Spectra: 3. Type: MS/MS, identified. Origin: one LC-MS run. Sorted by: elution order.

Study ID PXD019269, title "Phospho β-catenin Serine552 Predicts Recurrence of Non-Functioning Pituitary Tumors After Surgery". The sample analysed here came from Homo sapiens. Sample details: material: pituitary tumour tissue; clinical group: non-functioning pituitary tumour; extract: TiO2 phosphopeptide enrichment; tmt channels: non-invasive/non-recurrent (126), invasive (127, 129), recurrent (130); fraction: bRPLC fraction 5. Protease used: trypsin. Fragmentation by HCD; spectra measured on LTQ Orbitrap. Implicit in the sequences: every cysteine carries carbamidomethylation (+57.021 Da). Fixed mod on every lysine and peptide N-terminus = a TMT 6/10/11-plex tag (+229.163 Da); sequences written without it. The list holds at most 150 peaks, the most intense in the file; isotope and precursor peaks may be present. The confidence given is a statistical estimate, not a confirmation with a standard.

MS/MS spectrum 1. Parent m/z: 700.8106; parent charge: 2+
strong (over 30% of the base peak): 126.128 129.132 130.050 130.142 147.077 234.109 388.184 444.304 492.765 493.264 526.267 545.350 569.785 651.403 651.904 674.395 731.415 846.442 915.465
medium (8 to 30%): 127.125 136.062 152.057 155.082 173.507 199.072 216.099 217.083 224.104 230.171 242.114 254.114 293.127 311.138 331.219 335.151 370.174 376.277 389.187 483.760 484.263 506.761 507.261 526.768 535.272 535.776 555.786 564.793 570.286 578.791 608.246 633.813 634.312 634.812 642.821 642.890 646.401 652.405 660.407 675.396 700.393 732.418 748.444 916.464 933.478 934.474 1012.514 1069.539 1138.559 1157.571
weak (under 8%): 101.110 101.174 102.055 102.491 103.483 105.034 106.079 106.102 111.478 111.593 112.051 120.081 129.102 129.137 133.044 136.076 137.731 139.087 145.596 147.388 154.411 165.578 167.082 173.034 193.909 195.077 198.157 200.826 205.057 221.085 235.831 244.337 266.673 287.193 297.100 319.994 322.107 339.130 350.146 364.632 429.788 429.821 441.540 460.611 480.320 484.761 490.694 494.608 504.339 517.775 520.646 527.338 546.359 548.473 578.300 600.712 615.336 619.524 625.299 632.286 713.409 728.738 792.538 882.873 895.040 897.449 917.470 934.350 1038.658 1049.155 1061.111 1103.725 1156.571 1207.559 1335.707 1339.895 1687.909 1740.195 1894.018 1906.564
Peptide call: TLTEGDS[+79.9663]PGSQ
Confidence in the match: secure
Error: -0.3 ppm | Backbone bonds with an ion: 9 of 10 | Protein: Transmembrane ascorbate-dependent reductase CYB561 (CYB561, P49447) | Species: Homo sapiens
Assigned peaks: {"102.06": "imm E", "126.13": "reporter", "127.13": "reporter", "129.13": "reporter", "129.14": "reporter", "130.14": "reporter", "147.08": "y1", "216.10": "y2-18", "217.08": "y2-17", "224.10": "internal PGS-18", "230.17": "whole tag", "234.11": "y2", "242.11": "internal PGS", "331.22": "b1", "370.17": "y4-18", "388.18": "y4", "389.19": "y4 iso1", "444.30": "b2", "527.34": "b3-18", "545.35": "b3", "646.40": "a4", "674.40": "b4", "675.40": "b4 iso1", "713.41": "b5-18", "731.42": "b5", "732.42": "b5 iso1", "846.44": "b6", "915.47": "b7-98", "916.46": "b7-98 iso1", "917.47": "b7-98 iso2", "1012.51": "b8-98", "1069.54": "b9-98", "1156.57": "b10-98", "1157.57": "b10-98 iso1"}

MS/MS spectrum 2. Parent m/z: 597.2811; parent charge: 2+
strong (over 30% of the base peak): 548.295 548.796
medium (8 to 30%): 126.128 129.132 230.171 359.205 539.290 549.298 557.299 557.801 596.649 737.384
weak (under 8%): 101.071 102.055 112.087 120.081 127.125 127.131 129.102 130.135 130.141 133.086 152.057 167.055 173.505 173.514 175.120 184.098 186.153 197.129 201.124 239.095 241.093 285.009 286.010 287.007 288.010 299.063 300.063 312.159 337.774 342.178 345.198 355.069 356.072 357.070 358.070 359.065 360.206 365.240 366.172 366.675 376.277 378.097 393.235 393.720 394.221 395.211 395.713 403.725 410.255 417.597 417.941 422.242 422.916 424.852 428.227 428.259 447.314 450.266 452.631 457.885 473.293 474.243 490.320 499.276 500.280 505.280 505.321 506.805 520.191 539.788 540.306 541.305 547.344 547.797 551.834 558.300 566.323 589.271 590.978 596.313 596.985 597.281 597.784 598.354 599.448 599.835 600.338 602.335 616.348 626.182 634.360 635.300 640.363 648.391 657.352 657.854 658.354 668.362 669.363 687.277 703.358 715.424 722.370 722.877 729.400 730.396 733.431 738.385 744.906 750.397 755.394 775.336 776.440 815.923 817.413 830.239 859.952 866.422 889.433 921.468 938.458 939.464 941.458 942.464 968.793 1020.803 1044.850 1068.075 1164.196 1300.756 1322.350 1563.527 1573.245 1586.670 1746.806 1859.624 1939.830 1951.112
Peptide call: YFQS[+79.9663]PSR
Confidence in the match: probable
Error: -0.4 ppm | Backbone bonds with an ion: 5 of 6 | Protein: Serine/arginine-rich splicing factor 7 (SRSF7, Q16629) | Species: Homo sapiens
Assigned peaks: {"101.07": "imm Q", "112.09": "imm R-17", "120.08": "imm F", "126.13": "reporter", "127.13": "reporter", "127.13": "reporter", "129.13": "reporter", "130.14": "reporter", "130.14": "reporter", "175.12": "y1", "230.17": "whole tag", "342.18": "y3-17", "359.21": "y3", "360.21": "y3 iso1", "365.24": "a1", "393.24": "b1", "428.23": "y4-98", "540.31": "b2", "541.31": "b2 iso1", "548.30": "prec-98^2+", "548.80": "prec-98^2+ iso1", "549.30": "prec-98^2+ iso2", "597.28": "prec^2+", "597.78": "prec^2+ iso1", "640.36": "a3", "668.36": "b3", "669.36": "b3 iso1", "703.36": "y6-98", "737.38": "b4-98", "738.39": "b4-98 iso1", "921.47": "b6-98"}

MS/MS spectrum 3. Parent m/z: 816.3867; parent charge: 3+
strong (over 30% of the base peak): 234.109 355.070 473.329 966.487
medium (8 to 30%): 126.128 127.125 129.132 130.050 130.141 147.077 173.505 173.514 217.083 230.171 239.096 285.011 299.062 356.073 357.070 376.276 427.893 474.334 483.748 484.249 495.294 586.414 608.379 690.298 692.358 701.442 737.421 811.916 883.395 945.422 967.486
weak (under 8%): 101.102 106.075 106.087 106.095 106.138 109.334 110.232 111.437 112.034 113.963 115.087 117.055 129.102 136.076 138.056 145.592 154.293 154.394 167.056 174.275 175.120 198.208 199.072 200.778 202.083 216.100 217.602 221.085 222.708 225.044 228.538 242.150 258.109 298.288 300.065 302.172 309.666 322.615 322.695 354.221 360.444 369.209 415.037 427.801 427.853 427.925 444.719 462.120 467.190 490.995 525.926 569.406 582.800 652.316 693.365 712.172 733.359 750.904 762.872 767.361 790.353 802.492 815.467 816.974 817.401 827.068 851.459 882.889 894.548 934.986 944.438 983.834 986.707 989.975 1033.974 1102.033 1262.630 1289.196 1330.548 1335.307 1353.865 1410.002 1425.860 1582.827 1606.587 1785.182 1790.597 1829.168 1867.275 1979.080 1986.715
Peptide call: QHLENDPGS[+79.9663]NEDTDIPK
Confidence in the match: secure
Error: -1.5 ppm | Backbone bonds with an ion: 10 of 16 | Protein: Thioredoxin-like protein 1 (TXNL1, O43396) | Species: Homo sapiens
Assigned peaks: {"126.13": "reporter", "127.13": "reporter", "129.13": "reporter", "130.14": "reporter", "230.17": "whole tag", "369.21": "b4^2+", "376.28": "y1", "473.33": "y2", "474.33": "y2 iso1", "483.75": "b6^2+", "484.25": "b6^2+ iso1", "495.29": "b2", "586.41": "y3", "608.38": "b3", "652.32": "b10-98^2+", "692.36": "y11-98^2+", "701.44": "y4", "737.42": "b4", "790.35": "y12-17^2+", "802.49": "y5", "851.46": "b5", "966.49": "b6", "967.49": "b6 iso1"}